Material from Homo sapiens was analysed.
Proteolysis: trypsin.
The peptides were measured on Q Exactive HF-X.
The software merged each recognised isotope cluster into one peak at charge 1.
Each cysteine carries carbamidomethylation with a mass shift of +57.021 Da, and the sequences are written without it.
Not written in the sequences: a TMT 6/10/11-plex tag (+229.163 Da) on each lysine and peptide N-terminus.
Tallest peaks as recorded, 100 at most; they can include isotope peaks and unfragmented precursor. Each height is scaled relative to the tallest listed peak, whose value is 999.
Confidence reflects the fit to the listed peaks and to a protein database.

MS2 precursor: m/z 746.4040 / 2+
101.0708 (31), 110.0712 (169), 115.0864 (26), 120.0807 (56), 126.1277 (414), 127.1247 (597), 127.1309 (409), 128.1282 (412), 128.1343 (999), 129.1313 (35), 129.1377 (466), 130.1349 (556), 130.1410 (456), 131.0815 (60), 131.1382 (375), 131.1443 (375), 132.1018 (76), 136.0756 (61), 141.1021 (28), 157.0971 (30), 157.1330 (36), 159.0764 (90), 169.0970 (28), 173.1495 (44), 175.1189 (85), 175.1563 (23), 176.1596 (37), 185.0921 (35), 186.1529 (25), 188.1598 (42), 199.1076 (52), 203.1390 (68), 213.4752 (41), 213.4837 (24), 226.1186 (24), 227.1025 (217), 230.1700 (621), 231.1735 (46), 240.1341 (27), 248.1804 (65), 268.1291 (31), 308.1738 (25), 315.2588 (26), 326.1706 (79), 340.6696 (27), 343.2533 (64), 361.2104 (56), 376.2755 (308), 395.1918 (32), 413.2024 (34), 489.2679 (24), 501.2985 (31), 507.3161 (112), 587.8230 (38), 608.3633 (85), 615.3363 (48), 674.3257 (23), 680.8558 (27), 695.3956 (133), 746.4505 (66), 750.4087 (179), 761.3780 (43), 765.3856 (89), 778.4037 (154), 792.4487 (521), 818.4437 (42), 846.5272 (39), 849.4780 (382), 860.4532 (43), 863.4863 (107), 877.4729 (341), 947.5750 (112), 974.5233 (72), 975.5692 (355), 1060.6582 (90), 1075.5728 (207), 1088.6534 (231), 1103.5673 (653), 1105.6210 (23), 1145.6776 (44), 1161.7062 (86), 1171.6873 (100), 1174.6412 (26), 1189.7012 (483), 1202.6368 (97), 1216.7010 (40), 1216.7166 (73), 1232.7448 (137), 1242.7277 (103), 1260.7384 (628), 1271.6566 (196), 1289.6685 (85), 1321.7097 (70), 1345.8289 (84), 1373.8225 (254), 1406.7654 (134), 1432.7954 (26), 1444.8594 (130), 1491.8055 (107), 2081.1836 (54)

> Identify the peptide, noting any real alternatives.
RDNYVPEVSAL
Confidence: secure, 99%

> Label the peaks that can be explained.
| m/z | ion |
|---|---|
| 126.13 | tag reporter |
| 127.12 | tag reporter |
| 127.13 | tag reporter |
| 128.13 | tag reporter |
| 128.13 | tag reporter |
| 129.13 | tag reporter |
| 129.14 | tag reporter |
| 130.13 | tag reporter |
| 130.14 | tag reporter |
| 131.14 | tag reporter |
| 131.14 | tag reporter |
| 132.10 | y_1 |
| 136.08 | Imm-Y |
| 203.14 | y_2 |
| 230.17 | whole tag |
| 231.17 | whole tag M+1 |
| 501.30 | b_2 |
| 615.34 | b_3 |
| 680.86 | b_10^2 |
| 750.41 | a_4 |
| 761.38 | b_4-NH3 |
| 778.40 | b_4 |
| 849.48 | a_5 |
| 860.45 | b_5-NH3 |
| 877.47 | b_5 |
| 974.52 | b_6 |
| 1075.57 | a_7 |
| 1103.57 | b_7 |
| 1174.64 | a_8 |
| 1202.64 | b_8 |
| 1271.66 | b_9-H2O |
| 1289.67 | b_9 |
| 1491.81 | precursor |

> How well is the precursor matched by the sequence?
Using the theoretical m/z of 746.4039, one obtains an error of +0.2 ppm.